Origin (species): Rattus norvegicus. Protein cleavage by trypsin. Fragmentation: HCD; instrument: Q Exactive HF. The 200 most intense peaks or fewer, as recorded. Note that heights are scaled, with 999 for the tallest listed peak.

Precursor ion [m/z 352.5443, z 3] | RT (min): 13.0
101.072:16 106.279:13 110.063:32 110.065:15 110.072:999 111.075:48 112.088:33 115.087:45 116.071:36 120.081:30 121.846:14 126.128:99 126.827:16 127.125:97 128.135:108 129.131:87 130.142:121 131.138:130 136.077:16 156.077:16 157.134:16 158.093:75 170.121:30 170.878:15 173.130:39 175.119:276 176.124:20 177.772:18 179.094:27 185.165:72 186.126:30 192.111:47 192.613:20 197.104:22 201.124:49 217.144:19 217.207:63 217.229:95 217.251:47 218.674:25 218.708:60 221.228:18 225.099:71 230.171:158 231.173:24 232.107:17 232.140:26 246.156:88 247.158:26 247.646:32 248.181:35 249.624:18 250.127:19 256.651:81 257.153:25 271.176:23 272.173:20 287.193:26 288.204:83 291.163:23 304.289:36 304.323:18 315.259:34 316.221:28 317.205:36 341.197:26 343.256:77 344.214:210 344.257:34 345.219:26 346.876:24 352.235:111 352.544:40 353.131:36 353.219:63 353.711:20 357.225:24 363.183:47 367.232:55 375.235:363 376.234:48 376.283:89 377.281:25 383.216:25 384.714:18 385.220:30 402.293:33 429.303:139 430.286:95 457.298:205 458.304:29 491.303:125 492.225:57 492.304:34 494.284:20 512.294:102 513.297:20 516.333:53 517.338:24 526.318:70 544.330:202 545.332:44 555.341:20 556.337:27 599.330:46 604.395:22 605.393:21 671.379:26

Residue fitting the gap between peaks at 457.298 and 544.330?
The separation is 87.032, consistent with serine (S) at residue mass 87.032.

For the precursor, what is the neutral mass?
1054.611 Da. Working: subtract the proton mass 1.00728 from the m/z, then multiply by 3.

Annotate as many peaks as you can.
- y1, 175.119
- y2, 288.204
- y3, 375.235
- y4, 512.294
- y4++, 256.651
- y5, 599.330
- y7++, 385.220
- b1, 287.193
- b2, 344.214
- b3, 457.298
- b4, 544.330
- b5++, 341.197
- b6++, 384.714
- y1-NH3, 158.093
- y2-NH3, 271.176
- y3-H2O, 357.225
- y4-H2O, 494.284
- y4-H2O++, 247.646
- y5-H2O++, 291.163
- b4-H2O, 526.318
- a2, 316.221
- a3, 429.303
- a4, 516.333
- parent+++, 352.544
- LS-CO internal, 173.130
- SH-CO internal, 197.104
- LS internal, 201.124
- SH internal, 225.099
- immonium H, 110.072
- immonium R-NH3, 112.088
- cleaved tag, 230.171
- tag reporter, 126.128
- tag reporter, 127.125
- tag reporter, 128.135
- tag reporter, 129.131
- tag reporter, 130.142
- tag reporter, 131.138
- immonium H isotope, 111.075
- y1 isotope, 176.124
- cleaved tag isotope, 231.173
- y4++ isotope, 257.153
- b2 isotope, 345.219
- b3 isotope, 458.304
- y4 isotope, 513.297
- a4 isotope, 517.338
- b4 isotope, 545.332

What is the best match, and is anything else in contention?
[+229.1629]-GGLSHSLR (0.99)

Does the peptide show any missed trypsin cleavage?
No missed sites.

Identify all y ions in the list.
y1, y2, y3, y4, y5 and y7.

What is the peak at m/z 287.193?
Ion b1 is the peak at m/z 287.193: the first residue (G), charge 1+.

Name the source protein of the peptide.
TBC1 domain family, member 15 (Tbc1d15, F7EZ89), residues 345 to 352.